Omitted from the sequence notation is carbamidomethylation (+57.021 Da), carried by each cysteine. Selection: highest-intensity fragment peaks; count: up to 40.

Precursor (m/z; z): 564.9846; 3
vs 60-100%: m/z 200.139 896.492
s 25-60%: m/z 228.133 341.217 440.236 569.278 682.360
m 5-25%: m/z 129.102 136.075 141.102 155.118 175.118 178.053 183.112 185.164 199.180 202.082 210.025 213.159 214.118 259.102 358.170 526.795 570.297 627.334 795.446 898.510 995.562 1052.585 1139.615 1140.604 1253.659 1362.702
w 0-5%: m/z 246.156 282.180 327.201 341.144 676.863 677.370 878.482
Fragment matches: 175.12 (y1), 185.16 (int. LV-28), 200.14 (a2), 202.08 (int. NS), 213.16 (int. LV), 214.12 (int. VN), 228.13 (b2), 246.16 (y2), 259.10 (int. NSG), 327.20 (int. LVN), 341.22 (b3), 358.17 (int. VNSG), 440.24 (y4), 526.80 (y10(2+)), 569.28 (y5), 627.33 (y12(2+)), 676.86 (y13(2+)), 677.37 (y13(2+) iso1), 682.36 (y6), 795.45 (y7), 878.48 (y8-18), 896.49 (y8), 995.56 (y9), 1052.59 (y10), 1139.62 (y11), 1253.66 (y12)
Peptide call: NLLVNSGVTLLEGHAR 0.99
Formula: C73H125N23O23
Error: +0.1 ppm
Measured neutral mass: 1691.932 Da
Residues whose order the peaks leave open: N1-L2, G13-H14

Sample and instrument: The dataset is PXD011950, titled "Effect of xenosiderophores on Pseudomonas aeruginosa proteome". Species: Pseudomonas aeruginosa PAO1. Recorded for this sample: strain: PAO1; material: cell lysate; medium: iron-starvation medium. The protease used was trypsin. MS used: Q Exactive.